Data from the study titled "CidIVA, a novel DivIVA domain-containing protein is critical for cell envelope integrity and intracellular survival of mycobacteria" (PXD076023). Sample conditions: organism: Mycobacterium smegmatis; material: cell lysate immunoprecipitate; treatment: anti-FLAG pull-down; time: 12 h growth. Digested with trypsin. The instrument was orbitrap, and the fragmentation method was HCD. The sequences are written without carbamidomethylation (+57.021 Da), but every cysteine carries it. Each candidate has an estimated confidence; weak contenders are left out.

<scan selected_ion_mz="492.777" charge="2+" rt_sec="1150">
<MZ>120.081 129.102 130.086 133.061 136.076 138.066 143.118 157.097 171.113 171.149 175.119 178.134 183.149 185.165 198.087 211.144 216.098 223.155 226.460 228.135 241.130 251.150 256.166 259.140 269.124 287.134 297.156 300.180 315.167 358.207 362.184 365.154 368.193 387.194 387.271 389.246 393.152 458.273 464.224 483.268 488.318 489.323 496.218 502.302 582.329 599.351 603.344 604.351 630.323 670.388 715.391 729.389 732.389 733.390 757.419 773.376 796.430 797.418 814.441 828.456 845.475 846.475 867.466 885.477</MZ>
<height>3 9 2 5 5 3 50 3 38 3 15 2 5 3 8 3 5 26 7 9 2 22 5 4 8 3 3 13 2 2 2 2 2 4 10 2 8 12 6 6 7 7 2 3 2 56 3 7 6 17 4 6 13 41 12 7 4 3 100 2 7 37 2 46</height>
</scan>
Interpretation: VAGSAPDLVR
Certainty: 99%
Theoretical neutral mass: 983.5400 Da; Bonds covered: 8 of 9; Observed mass: 983.539 Da; Residues whose order the peaks leave open: L8-V9
Fragment ions: [(143.118, "a2"), (171.113, "b2"), (175.119, "y1"), (198.087, "internal AGS-18"), (216.098, "internal AGS"), (228.135, "b3"), (287.134, "internal AGSA"), (297.156, "b4-18"), (300.180, "y5^2"), (315.167, "b4"), (368.193, "b5-18"), (387.271, "y3"), (502.302, "y4"), (582.329, "y5-17"), (599.351, "y5"), (670.388, "y6"), (757.419, "y7"), (796.430, "y8-18"), (797.418, "y8-17"), (814.441, "y8"), (867.466, "y9-18"), (885.477, "y9")]